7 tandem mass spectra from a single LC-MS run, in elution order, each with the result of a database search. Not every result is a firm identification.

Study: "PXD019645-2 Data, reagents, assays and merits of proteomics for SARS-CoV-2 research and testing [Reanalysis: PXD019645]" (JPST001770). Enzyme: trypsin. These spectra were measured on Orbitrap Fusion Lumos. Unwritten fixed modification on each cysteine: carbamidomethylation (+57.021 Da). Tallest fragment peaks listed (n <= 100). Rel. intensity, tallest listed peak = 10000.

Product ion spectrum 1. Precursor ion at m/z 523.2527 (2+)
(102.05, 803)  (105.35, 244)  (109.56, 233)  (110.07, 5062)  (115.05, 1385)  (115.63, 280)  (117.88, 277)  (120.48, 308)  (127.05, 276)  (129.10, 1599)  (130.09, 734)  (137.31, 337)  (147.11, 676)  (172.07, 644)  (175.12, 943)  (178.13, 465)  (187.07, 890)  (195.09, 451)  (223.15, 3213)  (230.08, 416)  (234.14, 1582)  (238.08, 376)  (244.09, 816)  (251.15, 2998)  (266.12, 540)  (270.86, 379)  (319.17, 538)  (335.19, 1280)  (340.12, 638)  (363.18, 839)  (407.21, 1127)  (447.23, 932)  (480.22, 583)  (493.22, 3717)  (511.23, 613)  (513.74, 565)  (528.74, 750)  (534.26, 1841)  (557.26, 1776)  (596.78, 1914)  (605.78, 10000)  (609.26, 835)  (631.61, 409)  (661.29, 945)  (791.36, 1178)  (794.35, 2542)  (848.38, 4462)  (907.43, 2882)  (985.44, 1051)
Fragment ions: no assignments
ID: not identified
Part of the spectrum fits: GGGGEPGAHGGAESGASGR/3 at m/z 523.23, with b2 115.05, b3 172.07, y1 175.12, y3 319.17, y5 447.23, y6 534.26, y9 791.36, y10 848.38, y11 985.44

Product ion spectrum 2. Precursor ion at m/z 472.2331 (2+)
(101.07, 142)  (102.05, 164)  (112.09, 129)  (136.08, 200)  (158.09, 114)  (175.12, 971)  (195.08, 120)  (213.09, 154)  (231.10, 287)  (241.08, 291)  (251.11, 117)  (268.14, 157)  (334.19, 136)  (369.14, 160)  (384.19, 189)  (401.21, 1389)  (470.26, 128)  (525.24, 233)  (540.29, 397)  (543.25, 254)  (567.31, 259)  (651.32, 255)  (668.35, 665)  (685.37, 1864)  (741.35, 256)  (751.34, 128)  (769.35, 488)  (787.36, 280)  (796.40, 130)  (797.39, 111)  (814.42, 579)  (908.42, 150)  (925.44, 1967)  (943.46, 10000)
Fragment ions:
ion	m/z
a1	102.05
imm(R-NH3)	112.09
y1-NH3	158.09
y1	175.12
y3-NH3	384.19
y3	401.21
b5-H2O	525.24
b5	543.25
a7	741.35
b7-H2O	751.34
b7	769.35
y7-H2O	796.40
y7-NH3	797.39
y7	814.42
prec	943.46
ID: EAERGPER (40%) / EEARGPER (15%) / something unlisted (45%)
The order of two neighbouring residues is in doubt.

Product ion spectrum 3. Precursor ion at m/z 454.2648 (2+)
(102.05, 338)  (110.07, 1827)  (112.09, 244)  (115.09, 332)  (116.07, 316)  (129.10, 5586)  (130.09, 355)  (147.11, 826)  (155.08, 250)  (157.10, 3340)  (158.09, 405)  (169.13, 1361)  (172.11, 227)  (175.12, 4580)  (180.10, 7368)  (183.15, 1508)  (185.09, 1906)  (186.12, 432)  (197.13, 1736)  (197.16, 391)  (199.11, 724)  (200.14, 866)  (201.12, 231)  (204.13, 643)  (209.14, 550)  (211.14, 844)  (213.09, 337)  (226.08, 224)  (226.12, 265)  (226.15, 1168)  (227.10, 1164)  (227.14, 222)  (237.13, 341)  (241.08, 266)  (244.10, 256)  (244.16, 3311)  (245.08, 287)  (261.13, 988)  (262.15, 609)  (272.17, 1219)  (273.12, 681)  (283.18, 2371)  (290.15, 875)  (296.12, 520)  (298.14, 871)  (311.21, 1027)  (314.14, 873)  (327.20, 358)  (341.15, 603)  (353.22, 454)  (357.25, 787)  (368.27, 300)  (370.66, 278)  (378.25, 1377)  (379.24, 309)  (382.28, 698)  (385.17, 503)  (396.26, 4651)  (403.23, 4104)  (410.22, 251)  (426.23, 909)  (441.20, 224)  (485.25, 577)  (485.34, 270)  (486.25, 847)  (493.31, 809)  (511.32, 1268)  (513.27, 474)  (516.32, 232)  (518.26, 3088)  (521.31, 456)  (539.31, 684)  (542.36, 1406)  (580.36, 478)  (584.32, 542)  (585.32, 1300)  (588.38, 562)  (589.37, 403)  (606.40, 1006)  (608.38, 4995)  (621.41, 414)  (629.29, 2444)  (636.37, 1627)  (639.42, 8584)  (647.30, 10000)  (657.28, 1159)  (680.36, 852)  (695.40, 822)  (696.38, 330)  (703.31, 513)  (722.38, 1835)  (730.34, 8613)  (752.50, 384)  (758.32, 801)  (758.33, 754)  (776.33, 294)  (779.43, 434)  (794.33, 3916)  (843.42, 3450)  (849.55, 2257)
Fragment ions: no assignments
ID: unidentified
Part of the spectrum fits: SPEAKPLPGKLPK/3 at m/z 454.61, with y1 147.11, b2 185.09, y2 244.16, b3 314.14, y3 357.25, y4 485.34, b5 513.27, y5 542.36, y6 639.42, y7 752.50, y8 849.55

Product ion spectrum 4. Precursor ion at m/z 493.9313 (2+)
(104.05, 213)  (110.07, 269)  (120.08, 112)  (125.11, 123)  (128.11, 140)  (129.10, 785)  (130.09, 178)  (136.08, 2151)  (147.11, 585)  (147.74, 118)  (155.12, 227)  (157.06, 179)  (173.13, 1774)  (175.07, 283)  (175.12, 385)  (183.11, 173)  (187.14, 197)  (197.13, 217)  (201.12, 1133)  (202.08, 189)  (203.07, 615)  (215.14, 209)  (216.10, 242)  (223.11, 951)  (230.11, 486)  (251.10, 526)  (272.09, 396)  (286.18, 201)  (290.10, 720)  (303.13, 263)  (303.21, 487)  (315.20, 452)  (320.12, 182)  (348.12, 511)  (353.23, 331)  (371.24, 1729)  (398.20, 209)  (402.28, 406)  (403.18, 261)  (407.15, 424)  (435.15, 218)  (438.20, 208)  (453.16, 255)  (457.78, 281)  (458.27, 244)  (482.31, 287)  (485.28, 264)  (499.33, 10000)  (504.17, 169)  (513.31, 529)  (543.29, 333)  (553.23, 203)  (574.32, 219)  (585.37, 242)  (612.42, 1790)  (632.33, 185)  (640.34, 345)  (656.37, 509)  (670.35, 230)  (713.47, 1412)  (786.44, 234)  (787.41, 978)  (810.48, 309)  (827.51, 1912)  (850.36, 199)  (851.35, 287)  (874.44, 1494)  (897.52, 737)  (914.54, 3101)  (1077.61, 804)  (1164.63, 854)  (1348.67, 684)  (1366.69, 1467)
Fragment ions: no assignments
ID: no confident match

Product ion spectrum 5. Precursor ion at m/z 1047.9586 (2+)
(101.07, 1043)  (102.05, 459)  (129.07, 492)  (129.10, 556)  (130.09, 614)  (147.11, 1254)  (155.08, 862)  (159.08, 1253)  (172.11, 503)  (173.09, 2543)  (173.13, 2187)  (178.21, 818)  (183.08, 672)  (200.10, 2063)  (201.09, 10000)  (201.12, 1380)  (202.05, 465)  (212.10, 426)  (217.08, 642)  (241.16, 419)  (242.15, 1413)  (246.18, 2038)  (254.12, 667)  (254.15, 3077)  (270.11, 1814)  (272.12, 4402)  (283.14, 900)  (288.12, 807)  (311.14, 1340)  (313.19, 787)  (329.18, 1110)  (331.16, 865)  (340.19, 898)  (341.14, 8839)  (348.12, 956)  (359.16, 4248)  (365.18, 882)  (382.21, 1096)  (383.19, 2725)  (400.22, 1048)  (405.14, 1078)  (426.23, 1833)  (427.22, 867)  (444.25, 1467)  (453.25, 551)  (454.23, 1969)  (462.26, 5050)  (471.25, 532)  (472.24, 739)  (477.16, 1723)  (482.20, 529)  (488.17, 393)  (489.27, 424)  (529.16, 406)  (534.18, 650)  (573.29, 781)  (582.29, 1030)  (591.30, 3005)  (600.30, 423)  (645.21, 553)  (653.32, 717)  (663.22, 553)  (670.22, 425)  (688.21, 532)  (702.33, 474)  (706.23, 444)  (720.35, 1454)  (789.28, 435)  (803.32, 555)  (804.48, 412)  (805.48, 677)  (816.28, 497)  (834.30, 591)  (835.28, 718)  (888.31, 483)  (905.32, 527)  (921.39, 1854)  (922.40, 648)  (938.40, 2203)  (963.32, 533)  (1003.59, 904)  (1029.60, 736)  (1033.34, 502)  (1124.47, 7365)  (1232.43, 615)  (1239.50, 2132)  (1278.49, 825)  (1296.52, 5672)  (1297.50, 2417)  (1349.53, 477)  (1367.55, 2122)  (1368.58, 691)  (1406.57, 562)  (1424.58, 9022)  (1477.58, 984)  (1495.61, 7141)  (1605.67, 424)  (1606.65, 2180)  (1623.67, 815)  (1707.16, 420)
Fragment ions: no assignments
ID: unknown

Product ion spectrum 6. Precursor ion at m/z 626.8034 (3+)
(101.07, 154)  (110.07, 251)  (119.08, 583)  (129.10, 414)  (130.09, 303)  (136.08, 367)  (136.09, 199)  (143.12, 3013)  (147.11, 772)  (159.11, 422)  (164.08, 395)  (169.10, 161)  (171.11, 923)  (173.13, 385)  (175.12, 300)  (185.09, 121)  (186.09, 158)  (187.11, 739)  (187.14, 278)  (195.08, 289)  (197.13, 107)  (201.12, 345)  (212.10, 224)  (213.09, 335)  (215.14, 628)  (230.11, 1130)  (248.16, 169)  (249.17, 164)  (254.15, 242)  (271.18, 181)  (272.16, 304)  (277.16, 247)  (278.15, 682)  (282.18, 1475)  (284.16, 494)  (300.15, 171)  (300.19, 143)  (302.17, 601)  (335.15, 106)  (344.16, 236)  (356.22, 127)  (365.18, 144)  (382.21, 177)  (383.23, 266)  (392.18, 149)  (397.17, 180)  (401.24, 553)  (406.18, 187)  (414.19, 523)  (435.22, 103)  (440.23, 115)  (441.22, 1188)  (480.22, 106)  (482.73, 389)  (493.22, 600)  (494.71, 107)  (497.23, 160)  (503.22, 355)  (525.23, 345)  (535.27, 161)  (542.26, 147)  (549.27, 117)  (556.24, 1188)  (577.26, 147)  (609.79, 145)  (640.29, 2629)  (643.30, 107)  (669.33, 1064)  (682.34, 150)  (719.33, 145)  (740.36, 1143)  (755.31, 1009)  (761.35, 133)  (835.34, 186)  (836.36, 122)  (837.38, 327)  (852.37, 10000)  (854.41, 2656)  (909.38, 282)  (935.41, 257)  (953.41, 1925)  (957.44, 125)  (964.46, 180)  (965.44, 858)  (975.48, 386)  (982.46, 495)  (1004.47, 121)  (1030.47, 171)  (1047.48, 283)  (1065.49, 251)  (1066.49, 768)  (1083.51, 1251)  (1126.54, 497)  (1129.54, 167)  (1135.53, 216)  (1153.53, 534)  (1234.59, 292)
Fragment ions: no assignments
ID: no peptide assigned
Part of the spectrum fits: VSLTPDFSACR/2 at m/z 626.80, with y1 175.12, b2 187.11, b3 300.19, y2 335.15, b4 401.24, y3 406.18, y4 493.22, y5 640.29, y6 755.31, y7 852.37, y8 953.41, y9 1066.49, y10 1153.53

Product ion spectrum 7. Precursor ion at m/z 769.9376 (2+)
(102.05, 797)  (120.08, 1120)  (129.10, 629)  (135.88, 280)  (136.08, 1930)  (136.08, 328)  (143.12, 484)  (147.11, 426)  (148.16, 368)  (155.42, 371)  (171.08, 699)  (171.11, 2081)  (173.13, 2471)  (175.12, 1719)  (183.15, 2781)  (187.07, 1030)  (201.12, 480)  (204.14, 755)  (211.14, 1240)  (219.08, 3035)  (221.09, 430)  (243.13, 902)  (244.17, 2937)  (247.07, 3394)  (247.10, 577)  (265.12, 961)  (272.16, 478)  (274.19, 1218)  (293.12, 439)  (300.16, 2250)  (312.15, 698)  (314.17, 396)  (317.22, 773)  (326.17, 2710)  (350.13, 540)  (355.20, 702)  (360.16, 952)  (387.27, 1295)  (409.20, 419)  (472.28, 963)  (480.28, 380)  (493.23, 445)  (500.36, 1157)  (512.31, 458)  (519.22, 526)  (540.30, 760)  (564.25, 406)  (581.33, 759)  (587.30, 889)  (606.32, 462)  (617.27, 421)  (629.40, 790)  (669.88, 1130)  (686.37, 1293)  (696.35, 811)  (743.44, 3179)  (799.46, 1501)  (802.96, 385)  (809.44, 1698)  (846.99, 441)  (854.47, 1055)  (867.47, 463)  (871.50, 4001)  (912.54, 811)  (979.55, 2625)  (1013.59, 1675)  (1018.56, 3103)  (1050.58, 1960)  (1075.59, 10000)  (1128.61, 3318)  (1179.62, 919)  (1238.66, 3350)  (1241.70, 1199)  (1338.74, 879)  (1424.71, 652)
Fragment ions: no assignments
ID: no reliable match